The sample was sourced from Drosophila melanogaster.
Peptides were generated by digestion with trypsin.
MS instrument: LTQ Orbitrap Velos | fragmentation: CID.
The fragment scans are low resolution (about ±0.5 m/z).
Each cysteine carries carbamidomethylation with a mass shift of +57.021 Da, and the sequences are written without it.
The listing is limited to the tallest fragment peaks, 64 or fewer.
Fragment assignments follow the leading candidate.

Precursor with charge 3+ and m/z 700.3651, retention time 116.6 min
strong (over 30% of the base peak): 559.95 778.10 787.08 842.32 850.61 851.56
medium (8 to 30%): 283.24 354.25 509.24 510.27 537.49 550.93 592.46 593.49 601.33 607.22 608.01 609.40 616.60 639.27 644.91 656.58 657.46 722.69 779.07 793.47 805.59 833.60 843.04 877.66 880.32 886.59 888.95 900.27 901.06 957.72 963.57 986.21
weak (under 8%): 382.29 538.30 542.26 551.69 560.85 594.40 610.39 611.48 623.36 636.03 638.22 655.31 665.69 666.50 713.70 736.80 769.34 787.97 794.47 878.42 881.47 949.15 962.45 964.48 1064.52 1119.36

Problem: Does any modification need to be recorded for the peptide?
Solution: No reportable modification.

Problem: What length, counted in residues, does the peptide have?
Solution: Residue count: 19.

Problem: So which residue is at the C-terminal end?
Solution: Residue: lysine (K).

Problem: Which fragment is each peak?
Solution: {"y5": 609.40, "y7": 793.47, "y8": 850.61, "y9": 963.57, "y10": 1064.52, "y11^2+": 601.33, "y13^2+": 722.69, "y14^2+": 787.08, "y17^2+": 957.72, "y18^2+": 986.21, "b7": 769.34, "y8-NH3": 833.60, "y14-H2O^2+": 778.10, "b3-NH3": 283.24, "b4-NH3": 382.29, "b10-H2O^2+": 559.95, "b11-H2O^2+": 616.60, "b12-H2O^2+": 644.91, "b17-H2O^2+": 886.59, "b5-H2O or b9-H2O^2+": 509.24, "y5-NH3 or y11-H2O^2+": 592.46, "y5 isotope": 610.39, "y7 isotope": 794.47, "y8 isotope": 851.56, "y9 isotope": 964.48}

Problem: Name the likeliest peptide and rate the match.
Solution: QGNVQELEHTIGLAVEAYK
Confidence in the match: 99%